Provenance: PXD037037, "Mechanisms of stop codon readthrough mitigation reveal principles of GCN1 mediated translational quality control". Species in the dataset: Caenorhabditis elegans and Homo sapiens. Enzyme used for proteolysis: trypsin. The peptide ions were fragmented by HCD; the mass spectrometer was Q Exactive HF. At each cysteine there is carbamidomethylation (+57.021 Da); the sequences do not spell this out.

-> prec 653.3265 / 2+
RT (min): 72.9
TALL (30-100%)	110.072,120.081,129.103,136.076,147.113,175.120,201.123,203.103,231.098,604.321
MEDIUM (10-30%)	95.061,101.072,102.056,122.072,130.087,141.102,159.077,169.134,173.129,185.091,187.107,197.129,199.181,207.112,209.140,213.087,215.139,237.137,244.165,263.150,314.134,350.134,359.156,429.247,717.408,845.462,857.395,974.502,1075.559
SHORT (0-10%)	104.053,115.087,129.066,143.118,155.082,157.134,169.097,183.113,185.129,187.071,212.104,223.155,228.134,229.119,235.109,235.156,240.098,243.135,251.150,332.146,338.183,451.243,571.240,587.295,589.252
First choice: TETEQIPFNAR
Match probability: 99%
Mods: none
Calculated monoisotopic mass: 1304.6361 Da
Precursor mass error: +1.8 ppm
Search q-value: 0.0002
From protein: UBR-type domain-containing protein (ubr-4, A0A0S4XR36)
Taxon: Caenorhabditis elegans
Stretches of unproven order: T1-E2, P7-A10
Fragment annotation: 175.12 y1 | 604.32 y5 | 717.41 y6 | 845.46 y7 | 974.50 y8 | 1075.56 y9 | 231.10 b2 | 332.15 b3 | 589.25 b5 | 587.30 y5-NH3 | 213.09 b2-H2O | 314.13 b3-H2O | 571.24 b5-H2O | 203.10 a2 | 359.16 internal TEQ | 101.07 imm. Q | 102.06 imm. E | 120.08 imm. F